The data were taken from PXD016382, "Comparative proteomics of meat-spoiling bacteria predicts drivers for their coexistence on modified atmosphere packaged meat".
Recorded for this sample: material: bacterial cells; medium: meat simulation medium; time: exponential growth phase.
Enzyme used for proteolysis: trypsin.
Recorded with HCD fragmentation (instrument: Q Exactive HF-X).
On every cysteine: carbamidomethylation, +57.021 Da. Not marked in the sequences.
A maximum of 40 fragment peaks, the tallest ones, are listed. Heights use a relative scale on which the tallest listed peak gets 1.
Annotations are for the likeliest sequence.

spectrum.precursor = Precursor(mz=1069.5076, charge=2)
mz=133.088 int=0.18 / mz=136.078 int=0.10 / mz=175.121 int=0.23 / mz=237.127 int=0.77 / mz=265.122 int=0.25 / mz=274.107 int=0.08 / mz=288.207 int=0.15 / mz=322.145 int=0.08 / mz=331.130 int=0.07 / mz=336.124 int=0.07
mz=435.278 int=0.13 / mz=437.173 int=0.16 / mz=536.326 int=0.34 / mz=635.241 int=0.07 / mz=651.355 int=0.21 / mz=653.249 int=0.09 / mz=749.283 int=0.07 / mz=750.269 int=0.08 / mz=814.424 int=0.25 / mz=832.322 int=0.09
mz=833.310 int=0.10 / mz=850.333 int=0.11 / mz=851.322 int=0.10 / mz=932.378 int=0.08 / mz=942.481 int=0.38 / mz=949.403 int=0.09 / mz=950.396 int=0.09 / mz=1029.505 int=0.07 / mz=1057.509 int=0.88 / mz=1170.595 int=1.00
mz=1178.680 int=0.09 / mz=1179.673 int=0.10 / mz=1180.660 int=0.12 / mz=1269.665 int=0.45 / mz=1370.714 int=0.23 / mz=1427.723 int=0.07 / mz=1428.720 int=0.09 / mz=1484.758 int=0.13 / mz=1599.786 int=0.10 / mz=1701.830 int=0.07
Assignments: y9 = 1170.595; y8 = 1057.509; a2 = 237.127; y10 = 1269.665; y7 = 942.481; y4 = 536.326; y6 = 814.424; b2 = 265.122; y1 = 175.121; y11 = 1370.714; y5 = 651.355; b4 = 437.173; y2 = 288.207; y12 = 1484.758; y3 = 435.278; b8-H2O = 850.333; y13 = 1599.786; imm Y = 136.078; b8-NH3 = 851.322; b6 = 653.249; b9-H2O = 949.403; b3 = 322.145; b7-NH3 = 750.269; int. GDT = 274.107; b7-H2O = 749.283; int. YGD = 336.124; int. TDN = 331.130; b6-H2O = 635.241
Suggested sequence: TYGDTDNTVIDQYDTFLR at M+1
P(correct): 0.90
PTMs: none | Molecular formula: C93H137N23O35 | Cleavages seen: 16 of 17 | Order not fixed by the main ion series: T1-Y2